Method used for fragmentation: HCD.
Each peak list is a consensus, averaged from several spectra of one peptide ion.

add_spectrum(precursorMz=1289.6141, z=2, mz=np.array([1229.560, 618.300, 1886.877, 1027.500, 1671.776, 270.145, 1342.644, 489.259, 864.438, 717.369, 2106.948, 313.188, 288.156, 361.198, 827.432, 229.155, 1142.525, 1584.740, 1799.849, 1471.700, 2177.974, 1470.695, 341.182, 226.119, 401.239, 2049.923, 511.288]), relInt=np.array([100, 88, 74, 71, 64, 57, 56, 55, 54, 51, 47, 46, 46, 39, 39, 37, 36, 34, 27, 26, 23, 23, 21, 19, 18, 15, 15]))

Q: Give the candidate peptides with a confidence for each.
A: SSILAGYSQSNQLSDYFVEQWR (99%)

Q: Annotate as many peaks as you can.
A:
b(3)-H2O	270.145
b(3)	288.156
y(2)	361.198
b(4)	401.239
y(3)	489.259
b(6)-H2O	511.288
y(4)	618.300
y(5)	717.369
y(6)	864.438
y(7)	1027.500
y(8)	1142.525
y(9)	1229.560
y(10)	1342.644
y(11)	1470.695
y(11) M+1	1471.700
y(12)	1584.740
y(13)	1671.776
y(14)	1799.849
y(15)	1886.877
y(16)	2049.923
y(17)	2106.948
y(18)	2177.974

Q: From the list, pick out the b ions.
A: b3 and b4.

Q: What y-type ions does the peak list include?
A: y2, y3, y4, y5, y6, y7, y8, y9, y10, y11, y12, y13, y14, y15, y16, y17 and y18.